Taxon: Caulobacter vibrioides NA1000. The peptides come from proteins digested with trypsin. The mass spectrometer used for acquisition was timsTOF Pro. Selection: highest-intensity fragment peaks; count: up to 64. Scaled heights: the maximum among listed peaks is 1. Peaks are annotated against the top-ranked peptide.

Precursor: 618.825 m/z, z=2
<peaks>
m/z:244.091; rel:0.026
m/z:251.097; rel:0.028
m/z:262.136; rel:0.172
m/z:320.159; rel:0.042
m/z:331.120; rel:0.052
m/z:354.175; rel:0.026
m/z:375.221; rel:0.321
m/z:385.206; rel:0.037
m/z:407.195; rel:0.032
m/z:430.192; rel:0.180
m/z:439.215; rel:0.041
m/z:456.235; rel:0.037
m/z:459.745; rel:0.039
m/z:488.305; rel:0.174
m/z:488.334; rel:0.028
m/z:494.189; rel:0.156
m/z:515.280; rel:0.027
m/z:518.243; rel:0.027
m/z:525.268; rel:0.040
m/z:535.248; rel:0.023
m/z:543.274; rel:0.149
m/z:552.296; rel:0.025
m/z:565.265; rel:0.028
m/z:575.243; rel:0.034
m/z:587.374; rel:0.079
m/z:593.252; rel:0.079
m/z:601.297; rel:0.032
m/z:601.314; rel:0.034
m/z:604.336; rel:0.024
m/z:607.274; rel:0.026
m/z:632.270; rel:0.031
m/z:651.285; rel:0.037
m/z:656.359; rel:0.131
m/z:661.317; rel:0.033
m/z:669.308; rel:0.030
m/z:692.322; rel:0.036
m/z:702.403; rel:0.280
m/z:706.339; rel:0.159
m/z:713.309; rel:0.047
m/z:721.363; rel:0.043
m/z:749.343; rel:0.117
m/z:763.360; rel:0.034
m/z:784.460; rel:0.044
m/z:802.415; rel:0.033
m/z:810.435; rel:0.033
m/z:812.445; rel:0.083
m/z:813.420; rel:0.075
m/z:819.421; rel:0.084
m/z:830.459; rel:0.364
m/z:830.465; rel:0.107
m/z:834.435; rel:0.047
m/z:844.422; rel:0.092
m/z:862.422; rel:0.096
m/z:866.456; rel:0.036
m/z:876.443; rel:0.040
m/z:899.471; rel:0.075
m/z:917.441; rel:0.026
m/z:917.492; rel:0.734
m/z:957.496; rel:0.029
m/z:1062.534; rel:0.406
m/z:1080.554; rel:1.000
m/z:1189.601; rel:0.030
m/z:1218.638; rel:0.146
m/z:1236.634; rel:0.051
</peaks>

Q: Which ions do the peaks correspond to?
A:
262.14  y2
375.22  y3
488.31  y4
587.37  y5
702.40  y6
830.46  y7
917.49  y8
1080.55  y9
320.16  b3
407.20  b4
535.25  b5
749.34  b7
862.42  b8
812.45  y7-18
813.42  y7-17
899.47  y8-18
1062.53  y9-18
632.27  b6-18
844.42  b8-18
957.50  b9-18
834.44  a8
1236.63  prec
244.09  QD internal
430.19  SQDV internal
494.19  YSQD internal

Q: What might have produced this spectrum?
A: GVYSQDVILKD - 0.99

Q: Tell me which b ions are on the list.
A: b3, b4, b5, b7 and b8.

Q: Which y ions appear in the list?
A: y2, y3, y4, y5, y6, y7, y8 and y9.

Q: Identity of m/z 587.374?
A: The m/z 587.374 peak is y5, meaning the last 5 residues (VILKD), charge 1+.

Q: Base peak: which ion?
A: At m/z 1080.554: y9, corresponding to the last 9 residues (YSQDVILKD), charge 1+.